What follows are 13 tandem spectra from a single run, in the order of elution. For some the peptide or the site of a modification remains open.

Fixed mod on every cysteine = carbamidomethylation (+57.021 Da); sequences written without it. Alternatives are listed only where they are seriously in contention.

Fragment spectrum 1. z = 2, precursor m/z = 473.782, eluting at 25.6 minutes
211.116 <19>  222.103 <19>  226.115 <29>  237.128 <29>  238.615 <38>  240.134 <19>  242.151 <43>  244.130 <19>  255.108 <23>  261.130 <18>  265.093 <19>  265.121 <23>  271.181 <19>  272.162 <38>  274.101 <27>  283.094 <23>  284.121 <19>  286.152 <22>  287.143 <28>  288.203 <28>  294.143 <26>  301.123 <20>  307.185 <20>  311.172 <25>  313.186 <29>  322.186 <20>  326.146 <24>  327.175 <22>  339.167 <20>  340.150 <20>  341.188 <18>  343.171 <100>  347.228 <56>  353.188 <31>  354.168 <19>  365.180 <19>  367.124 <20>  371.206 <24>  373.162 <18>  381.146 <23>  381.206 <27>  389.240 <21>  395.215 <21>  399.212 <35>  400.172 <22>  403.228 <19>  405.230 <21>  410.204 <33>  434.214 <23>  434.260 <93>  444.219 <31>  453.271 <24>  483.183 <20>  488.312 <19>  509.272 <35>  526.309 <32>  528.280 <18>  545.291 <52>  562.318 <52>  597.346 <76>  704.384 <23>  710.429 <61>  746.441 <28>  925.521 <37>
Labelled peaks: 347.228 is y3 +SLK | 434.260 is y4 +S | 562.318 is y5 +Q | 746.441 is y7 +AI | 272.162 is b3 +LSA | 545.291 is y5-NH3
Proposed peptides:
#1 LSAIQSSLK - near certain

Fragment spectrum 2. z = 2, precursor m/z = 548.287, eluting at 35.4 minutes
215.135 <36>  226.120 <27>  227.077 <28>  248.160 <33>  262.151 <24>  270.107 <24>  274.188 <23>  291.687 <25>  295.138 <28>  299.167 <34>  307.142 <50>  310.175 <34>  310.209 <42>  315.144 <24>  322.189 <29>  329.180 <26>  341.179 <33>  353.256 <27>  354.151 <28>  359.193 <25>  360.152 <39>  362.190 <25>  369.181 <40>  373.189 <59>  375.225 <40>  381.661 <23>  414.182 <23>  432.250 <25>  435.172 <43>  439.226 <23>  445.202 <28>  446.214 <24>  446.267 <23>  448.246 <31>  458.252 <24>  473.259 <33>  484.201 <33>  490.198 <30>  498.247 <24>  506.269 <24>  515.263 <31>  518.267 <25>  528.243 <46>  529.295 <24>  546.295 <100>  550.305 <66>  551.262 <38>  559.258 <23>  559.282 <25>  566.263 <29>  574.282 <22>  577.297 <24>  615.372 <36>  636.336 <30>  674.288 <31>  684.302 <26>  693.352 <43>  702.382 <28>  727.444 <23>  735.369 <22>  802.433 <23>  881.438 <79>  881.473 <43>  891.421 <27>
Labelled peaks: 375.225 is y3 +DIK | 636.336 is y5 +NF | 693.352 is y6 +G | 881.438 is y8 +ST | 215.135 is b2 +TL | 574.282 is b6
Proposed peptides:
#1 TLSTGNFDIK - very likely

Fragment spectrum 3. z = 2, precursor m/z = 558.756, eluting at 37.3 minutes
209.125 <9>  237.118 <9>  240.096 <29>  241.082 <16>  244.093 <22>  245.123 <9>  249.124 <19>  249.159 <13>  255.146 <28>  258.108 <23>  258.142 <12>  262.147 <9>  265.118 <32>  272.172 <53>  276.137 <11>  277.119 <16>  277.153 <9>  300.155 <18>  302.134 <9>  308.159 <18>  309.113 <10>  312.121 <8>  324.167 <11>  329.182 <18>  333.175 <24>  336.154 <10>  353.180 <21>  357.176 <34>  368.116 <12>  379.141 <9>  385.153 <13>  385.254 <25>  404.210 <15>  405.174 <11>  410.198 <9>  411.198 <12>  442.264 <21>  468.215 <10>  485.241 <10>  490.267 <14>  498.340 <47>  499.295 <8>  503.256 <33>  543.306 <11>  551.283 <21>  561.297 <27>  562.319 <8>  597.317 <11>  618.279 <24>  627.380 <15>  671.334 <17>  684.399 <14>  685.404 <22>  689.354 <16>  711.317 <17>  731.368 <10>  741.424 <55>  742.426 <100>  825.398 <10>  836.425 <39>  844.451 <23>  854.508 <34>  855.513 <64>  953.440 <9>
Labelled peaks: 333.175 is y3 +GEK | 404.210 is y4 +A | 551.283 is y5 +F | 711.317 is y6 +C | 953.440 is y8 +EL | 258.142 is y2-H2O | 468.215 is y8-H2O++ | 265.118 is a2
Proposed peptides:
#1 YELCFAGEK - very likely

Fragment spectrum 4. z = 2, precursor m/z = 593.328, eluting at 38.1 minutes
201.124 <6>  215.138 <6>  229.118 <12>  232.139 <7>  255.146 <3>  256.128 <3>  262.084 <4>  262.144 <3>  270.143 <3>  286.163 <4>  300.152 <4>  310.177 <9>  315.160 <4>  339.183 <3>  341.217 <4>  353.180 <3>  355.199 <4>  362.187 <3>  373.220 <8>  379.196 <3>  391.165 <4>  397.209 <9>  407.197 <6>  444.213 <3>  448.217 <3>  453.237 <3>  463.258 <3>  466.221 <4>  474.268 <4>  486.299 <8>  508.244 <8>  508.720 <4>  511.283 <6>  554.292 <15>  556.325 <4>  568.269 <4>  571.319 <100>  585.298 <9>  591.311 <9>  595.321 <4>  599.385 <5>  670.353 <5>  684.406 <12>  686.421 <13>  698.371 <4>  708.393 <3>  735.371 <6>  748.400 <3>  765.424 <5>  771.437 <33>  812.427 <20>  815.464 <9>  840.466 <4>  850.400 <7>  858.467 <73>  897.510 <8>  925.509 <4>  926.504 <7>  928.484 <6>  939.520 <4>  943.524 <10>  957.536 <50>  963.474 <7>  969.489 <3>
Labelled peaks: 232.139 is y2 +GR | 474.268 is y4 +IE | 571.319 is y5 +P | 286.163 is y5++ | 684.406 is y6 +L | 771.437 is y7 +S | 858.467 is y8 +S | 957.536 is y9 +V | 229.118 is b2 +EV | 554.292 is y5-NH3 | 840.466 is y8-H2O | 939.520 is y9-H2O | 310.177 is b3-H2O | 397.209 is b4-H2O | 201.124 is a2 | 300.152 is int. IEG
Proposed peptides:
#1 EVVSSLPIEGR - near certain

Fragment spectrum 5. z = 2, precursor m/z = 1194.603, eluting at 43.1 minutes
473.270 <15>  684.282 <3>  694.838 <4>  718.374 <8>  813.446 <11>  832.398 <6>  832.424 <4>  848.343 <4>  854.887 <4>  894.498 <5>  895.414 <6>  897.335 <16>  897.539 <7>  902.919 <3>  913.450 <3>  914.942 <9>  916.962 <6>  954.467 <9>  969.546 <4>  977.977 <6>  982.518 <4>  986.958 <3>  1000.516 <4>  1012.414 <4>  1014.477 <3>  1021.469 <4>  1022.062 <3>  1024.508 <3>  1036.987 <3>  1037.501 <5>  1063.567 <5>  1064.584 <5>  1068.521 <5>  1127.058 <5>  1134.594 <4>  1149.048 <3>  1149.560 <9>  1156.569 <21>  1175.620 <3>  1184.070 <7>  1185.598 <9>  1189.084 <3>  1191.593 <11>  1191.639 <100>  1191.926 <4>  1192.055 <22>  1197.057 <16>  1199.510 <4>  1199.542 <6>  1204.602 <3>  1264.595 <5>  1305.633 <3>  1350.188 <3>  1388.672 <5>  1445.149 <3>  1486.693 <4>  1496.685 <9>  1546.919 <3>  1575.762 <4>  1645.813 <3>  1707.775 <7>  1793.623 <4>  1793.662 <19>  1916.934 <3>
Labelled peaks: 473.270 is y5 | 813.446 is y9 | 969.546 is y11 +GV | 1024.508 is y22++ | 718.374 is b6 | 832.424 is b8 +GG | 1575.762 is b16 | 894.498 is y10-H2O | 1000.516 is b10-H2O | 1185.598 is precursor-H2O++
Proposed peptides:
#1 IVQTEFGGSVNTADGVSGPVPATGK - very likely

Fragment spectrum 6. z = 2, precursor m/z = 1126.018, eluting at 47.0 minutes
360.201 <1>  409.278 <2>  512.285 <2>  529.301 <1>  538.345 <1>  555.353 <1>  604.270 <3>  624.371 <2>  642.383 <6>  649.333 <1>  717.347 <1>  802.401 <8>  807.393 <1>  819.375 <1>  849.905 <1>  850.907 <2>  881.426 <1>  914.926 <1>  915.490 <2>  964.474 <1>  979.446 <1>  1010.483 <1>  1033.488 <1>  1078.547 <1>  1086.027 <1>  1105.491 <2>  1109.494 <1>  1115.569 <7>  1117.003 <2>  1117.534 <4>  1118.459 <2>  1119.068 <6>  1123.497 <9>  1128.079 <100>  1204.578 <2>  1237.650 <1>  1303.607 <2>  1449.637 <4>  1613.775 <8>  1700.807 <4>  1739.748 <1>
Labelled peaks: 802.401 is y10 | 915.490 is y11 +L | 1303.607 is y15 | 1739.748 is y18 +CFE | 1033.488 is y21++ +LNV | 512.285 is b6 | 819.375 is b8 +CF | 1449.637 is b14 | 1117.003 is precursor-H2O++
Proposed peptides:
#1 GGALNVCFEGSEDLPGGAGTAGSK - very likely

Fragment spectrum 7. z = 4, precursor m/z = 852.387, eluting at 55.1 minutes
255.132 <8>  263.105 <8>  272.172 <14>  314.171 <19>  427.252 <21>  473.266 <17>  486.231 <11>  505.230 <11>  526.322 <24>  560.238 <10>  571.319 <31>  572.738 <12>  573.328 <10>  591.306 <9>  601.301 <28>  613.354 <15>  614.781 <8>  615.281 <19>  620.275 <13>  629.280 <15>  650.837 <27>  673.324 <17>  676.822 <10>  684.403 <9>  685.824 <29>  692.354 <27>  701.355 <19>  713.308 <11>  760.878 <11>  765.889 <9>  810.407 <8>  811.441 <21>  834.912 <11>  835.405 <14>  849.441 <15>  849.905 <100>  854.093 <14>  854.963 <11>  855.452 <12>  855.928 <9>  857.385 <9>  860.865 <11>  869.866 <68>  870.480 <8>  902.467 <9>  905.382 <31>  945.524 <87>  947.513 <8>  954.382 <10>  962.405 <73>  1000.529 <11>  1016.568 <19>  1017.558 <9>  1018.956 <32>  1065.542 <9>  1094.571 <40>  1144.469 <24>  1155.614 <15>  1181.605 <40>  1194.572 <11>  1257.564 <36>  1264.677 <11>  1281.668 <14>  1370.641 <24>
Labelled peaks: 486.231 is y4 | 869.866 is y15++ | 905.382 is y16++ +A | 962.405 is y17++ +N | 1018.956 is y18++ +I | 1144.469 is b11 | 572.738 is b11++ | 1257.564 is b12 +I | 629.280 is b12++ | 1370.641 is b13 +L | 685.824 is b13++ | 834.912 is b16++ +INA | 860.865 is y15-H2O++ | 620.275 is b12-H2O++ | 676.822 is b13-H2O++ | 314.171 is int. EAI
Proposed peptides:
#1 FLMDHPGGSDSILINAGTDCTEEFEAIHSDK - toss-up

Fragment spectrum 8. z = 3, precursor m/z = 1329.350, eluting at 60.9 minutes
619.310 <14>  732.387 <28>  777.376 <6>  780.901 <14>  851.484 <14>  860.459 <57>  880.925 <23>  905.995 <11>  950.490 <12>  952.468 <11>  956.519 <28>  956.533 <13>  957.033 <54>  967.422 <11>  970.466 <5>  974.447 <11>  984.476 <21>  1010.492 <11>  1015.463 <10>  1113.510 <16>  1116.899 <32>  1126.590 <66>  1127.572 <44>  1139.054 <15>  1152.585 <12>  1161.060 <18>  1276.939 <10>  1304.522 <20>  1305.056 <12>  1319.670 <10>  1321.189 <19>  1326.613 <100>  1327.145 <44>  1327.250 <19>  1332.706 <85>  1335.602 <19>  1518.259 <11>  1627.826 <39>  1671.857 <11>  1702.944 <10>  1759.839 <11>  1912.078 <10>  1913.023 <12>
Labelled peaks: 780.901 is y15++ | 619.310 is b6 | 732.387 is b7 +L | 1319.670 is b26++ | 1627.826 is b32++
Proposed peptides:
#1 ISPSAYLPQGNQGLSPLVVAAHPQDPNQFAVGLNDGSVK - toss-up

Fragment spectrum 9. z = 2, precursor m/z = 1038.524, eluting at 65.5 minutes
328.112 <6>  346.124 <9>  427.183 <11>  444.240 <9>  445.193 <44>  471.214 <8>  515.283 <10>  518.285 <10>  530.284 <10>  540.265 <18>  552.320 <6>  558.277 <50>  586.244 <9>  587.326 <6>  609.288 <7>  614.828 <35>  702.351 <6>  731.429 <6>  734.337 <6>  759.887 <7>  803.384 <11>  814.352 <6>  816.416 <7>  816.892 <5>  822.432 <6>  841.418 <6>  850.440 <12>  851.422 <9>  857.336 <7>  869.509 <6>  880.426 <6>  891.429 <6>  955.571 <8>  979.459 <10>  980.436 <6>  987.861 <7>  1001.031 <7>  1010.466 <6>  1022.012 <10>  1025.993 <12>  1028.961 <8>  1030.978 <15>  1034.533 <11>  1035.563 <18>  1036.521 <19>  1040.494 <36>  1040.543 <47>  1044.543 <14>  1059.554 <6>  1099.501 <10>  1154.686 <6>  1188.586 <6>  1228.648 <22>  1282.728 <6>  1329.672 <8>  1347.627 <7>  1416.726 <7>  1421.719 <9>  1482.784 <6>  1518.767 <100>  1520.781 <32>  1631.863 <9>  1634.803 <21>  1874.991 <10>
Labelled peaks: 731.429 is y7 | 1421.719 is y13 | 1518.767 is y14 +P | 759.887 is y14++ | 1631.863 is y15 +I | 346.124 is b3 +ESE | 445.193 is b4 +V | 558.277 is b5 +I | 702.351 is y13-H2O++ | 328.112 is b3-H2O | 427.183 is b4-H2O | 540.265 is b5-H2O | 530.284 is a5
Proposed peptides:
#1 ESEVIPSETMELLGSDIVK - very likely

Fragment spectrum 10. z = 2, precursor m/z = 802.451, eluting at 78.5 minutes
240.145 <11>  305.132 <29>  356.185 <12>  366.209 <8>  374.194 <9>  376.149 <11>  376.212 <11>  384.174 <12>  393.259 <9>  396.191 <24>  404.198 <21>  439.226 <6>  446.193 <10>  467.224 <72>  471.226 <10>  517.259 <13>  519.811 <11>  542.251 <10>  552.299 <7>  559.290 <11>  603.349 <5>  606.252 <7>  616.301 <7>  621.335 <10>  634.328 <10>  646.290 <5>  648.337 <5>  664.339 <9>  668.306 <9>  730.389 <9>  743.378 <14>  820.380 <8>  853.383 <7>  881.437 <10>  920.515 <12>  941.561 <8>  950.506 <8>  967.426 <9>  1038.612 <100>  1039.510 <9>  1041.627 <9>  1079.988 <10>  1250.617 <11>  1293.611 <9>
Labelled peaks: 941.561 is y9 | 1038.612 is y10 +P | 519.811 is y10++ | 396.191 is b4 | 467.224 is b5 +A | 743.378 is b8-NH3
Proposed peptides:
#1 (-17.03)-QIGNAVPPPLAFALGR - very likely

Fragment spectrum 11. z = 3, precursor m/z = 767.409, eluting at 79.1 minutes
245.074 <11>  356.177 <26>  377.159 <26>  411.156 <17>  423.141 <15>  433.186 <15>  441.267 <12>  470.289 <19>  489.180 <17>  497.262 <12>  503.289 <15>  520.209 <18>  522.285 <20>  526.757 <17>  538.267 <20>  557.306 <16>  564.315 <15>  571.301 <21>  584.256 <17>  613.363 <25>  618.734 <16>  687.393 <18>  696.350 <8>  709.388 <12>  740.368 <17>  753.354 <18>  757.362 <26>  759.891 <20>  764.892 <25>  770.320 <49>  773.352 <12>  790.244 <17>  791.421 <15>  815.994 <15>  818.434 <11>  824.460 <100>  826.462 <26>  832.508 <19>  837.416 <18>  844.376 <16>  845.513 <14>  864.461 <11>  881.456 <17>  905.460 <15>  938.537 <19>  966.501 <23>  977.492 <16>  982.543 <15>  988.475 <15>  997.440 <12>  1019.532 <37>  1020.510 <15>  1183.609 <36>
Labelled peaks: 613.363 is y5 | 824.460 is y7 +PN | 1183.609 is y10 +DMI | 791.421 is b7 | 905.460 is b8 +N | 709.388 is y6-H2O
Proposed peptides:
#1 VLFVCTANVIDMIPNPLLDR - very likely

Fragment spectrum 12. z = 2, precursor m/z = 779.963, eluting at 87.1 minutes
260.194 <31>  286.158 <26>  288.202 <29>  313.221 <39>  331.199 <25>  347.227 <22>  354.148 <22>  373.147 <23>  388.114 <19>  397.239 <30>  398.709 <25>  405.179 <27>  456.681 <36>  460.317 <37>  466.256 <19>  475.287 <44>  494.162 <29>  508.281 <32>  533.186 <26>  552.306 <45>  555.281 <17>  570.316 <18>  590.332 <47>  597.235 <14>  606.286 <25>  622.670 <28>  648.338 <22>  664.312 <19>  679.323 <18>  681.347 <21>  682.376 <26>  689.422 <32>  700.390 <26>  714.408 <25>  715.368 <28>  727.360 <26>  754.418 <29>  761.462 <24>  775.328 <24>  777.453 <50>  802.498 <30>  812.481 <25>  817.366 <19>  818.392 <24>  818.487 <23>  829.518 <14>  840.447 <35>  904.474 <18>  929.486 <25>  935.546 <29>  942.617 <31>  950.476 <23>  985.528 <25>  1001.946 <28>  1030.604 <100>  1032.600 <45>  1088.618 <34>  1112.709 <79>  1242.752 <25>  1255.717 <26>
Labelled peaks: 260.194 is y2 +LK | 347.227 is y3 +S | 460.317 is y4 +L | 829.518 is y7 +QQL | 942.617 is y8 +L | 1112.709 is y10 +GL | 812.481 is y7-NH3 | 840.447 is b8-H2O
Proposed peptides:
#1 GIFEGLLQQLLSLK - very likely

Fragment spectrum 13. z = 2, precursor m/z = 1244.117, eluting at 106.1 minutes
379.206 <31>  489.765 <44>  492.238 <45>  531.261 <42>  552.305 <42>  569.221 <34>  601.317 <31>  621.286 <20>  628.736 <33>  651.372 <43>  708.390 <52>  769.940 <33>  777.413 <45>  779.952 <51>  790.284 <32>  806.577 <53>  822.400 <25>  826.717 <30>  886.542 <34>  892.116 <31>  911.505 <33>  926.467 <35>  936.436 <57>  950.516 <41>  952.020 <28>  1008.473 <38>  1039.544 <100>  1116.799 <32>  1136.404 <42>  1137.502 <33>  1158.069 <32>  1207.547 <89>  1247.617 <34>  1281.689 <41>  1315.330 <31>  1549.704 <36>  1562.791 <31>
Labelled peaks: 492.238 is y4 | 621.286 is y5 +E | 936.436 is y8 +DSL | 1207.547 is y11 +AEA | 552.305 is b5 | 651.372 is b6 +V | 708.390 is b7 +G | 926.467 is b9 +SM | 1039.544 is b10 +L | 777.413 is b8-H2O
Proposed peptides:
#1 (-17.03)-QLVDIVGSMLQIAEADSLEESTR - very likely

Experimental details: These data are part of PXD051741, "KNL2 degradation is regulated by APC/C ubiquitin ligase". Sample from Arabidopsis thaliana. The study asks how the kinetochore protein KNL2 is degraded in Arabidopsis and tests the role of the APC/C ubiquitin ligase. Tagged KNL2 was affinity-purified from Arabidopsis suspension cells, and the co-purified proteins were identified by gel-based LC-MS/MS to find interaction partners, including ubiquitin-pathway proteins. Digestion protease: trypsin. Analysis was carried out on maXis.